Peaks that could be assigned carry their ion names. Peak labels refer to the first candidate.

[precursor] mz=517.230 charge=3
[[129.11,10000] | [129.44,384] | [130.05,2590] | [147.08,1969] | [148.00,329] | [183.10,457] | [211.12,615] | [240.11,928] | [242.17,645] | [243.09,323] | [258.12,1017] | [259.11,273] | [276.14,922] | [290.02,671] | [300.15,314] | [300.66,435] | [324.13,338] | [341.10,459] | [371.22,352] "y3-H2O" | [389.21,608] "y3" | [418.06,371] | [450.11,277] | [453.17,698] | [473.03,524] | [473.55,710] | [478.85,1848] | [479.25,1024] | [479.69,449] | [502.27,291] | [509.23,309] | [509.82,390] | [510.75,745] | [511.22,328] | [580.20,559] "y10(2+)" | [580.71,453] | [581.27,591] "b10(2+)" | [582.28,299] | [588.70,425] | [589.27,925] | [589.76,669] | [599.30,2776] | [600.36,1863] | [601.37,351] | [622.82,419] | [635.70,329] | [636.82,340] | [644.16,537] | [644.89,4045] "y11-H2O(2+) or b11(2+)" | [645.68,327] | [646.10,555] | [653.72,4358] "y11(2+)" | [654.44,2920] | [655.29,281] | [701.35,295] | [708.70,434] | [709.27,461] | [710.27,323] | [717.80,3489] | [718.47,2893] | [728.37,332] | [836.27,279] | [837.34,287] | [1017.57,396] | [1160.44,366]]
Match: QDM[Oxidation]QEAQGEQKEL
Estimated confidence: fair
Also possible: EQVDASNC[Carbamidomethyl]LGEAEK - speculative
Neutral mass: 1548.668 Da

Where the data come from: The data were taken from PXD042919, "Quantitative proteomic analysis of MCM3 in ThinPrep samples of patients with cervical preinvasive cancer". Material from Homo sapiens was analysed. Sample conditions: material: cervical cytology cells (ThinPrep liquid-based sample); method: Orbitrap Fusion Lumos, DDA. Protease used: trypsin. Fragment tolerance: 0.5 m/z.